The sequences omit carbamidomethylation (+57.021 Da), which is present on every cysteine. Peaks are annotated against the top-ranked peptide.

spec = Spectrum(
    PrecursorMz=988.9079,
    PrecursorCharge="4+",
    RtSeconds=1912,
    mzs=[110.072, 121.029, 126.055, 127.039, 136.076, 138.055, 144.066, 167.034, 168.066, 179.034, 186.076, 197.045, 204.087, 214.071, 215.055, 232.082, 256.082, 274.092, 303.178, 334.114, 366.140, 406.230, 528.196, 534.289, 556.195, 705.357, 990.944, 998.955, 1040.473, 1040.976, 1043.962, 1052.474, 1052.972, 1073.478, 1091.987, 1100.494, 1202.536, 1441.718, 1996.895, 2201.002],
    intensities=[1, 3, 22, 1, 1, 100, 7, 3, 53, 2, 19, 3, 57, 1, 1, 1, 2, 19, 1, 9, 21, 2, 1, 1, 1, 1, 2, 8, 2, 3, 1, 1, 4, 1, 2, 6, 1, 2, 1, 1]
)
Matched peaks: no assignments
Peptide call: unassigned

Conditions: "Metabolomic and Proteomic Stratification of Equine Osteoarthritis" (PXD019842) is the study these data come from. Biological source: Equus caballus. Recorded for this sample: material: synovial fluid; extract: native (no depletion). Enzymatic digestion was performed using trypsin. Note that the instrument was Q Exactive.